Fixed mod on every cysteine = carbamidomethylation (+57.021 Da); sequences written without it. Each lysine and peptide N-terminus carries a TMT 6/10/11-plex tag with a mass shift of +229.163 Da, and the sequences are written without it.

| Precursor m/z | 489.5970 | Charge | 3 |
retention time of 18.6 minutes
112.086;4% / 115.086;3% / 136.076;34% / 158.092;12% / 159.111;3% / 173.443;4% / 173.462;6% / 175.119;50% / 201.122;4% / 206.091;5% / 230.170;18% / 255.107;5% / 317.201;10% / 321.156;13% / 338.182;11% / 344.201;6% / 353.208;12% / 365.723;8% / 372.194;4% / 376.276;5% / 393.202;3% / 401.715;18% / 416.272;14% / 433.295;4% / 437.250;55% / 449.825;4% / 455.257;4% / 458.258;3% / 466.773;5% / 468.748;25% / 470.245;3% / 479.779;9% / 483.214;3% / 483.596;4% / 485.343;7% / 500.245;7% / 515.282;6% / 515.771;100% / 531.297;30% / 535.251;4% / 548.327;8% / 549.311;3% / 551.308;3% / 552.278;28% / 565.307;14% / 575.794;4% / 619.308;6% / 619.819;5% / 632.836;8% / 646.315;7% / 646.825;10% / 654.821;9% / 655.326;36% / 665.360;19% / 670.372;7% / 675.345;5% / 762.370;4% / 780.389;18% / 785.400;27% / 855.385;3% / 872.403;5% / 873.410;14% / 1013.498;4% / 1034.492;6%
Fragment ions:
mz,ion
175.119,y1 +R
338.182,y2 +Y
437.250,y3 +V
552.278,y4 +D
665.360,y5 +L
780.389,y6 +D
468.748,y7^2+ +R
575.794,y9^2+ +VD
317.201,b1 +S
416.272,b2 +V
531.297,b3 +D
344.201,b4^2+ +R
401.715,b5^2+ +D
458.258,b6^2+ +L
515.771,b7^2+ +D
565.307,b8^2+ +V
158.092,y1-NH3
321.156,y2-NH3
535.251,y4-NH3
762.370,y6-H2O
1034.492,y8-NH3
670.372,b4-NH3
785.400,b5-NH3
393.202,b5-NH3^2+
483.596,prec-H2O^3+
500.245,int. DRDL
112.086,imm(R-NH3)
136.076,imm(Y)
230.170,cleaved tag
Likeliest peptide: SVDRDLDVYR, 99%
PTMs: only the fixed ones
Molecular formula: C60[13C]4H104N17[15N]O21
Calculated mass: 1465.7728 Da
Precursor error: -2.5 ppm
Backbone bonds with an ion: 9 of 9
Precursor neutral mass: 1465.769 Da
Residues the ladder does not order: none

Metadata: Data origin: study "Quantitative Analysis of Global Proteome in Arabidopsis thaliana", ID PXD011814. The sample was obtained from Arabidopsis thaliana. Sample details: material: seedling. The enzyme used for digestion was trypsin. Instrument and fragmentation method: Q Exactive, HCD.